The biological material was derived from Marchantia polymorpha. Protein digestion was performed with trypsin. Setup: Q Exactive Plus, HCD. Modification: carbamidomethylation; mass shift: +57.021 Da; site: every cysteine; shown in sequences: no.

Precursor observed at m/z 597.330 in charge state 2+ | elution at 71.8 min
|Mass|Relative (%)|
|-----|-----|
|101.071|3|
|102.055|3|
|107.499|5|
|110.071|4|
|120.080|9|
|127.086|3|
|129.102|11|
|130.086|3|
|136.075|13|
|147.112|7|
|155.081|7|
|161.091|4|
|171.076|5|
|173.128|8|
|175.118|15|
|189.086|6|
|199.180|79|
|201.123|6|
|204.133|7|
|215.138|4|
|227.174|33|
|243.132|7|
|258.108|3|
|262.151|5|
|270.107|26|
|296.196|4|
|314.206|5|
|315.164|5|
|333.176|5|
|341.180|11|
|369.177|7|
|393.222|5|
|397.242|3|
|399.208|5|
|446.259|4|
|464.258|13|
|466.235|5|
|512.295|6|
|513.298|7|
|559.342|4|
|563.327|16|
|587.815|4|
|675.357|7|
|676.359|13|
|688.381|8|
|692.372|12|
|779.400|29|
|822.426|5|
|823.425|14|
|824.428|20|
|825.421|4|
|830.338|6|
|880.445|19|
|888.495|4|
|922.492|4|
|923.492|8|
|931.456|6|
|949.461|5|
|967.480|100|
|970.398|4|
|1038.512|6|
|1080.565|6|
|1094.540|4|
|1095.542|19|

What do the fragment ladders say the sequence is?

Since the precursor at m/z 597.330 has charge 2+, its neutral mass is 1192.645 Da.

The y series goes from the C-terminus, and its starting value is water plus a proton (19.018):
y1 175.118: +156.100 = R
y3 393.222: +218.104 = a mass that would fit A + F
y4 464.258: +71.036 = A
y5 563.327: +99.069 = V
y6 692.372: +129.045 = E
y7 779.400: +87.028 = S
y8 880.445: +101.045 = T
y9 967.480: +87.035 = S
y10 1080.565: +113.085 = L/I
Taking the last y ion from MH+ leaves 113.09 = L/I

Here is the b series, read from the N-terminus and starting from a proton (1.007):
b2 227.174: +226.167 = tentatively L/I + L/I
b3 314.206: +87.032 = S

Result: LLSTSEVA[gap 218.104]R, incomplete where a mass is shown. Mass does not tell L from I, so L stands for either.

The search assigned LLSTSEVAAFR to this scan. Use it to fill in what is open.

218.104 = AF (calculated 218.106)
The peptide's calculated mass is 1192.645 Da.

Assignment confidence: 0.99
Annotation: 967.480 -> y9; 199.180 -> a2; 227.174 -> b2; 779.400 -> y7; 880.445 -> y8; 563.327 -> y5; 175.118 -> y1; 464.258 -> y4; 692.372 -> y6; 120.080 -> imm. F; 173.128 -> LS-CO internal; 201.123 -> LS internal; 1080.565 -> y10; 189.086 -> ST internal; 393.222 -> y3; 314.206 -> b3; 949.461 -> y9-H2O; 171.076 -> ST-H2O internal; 296.196 -> b3-H2O; 161.091 -> ST-CO internal; 102.055 -> imm. E; 397.242 -> b4-H2O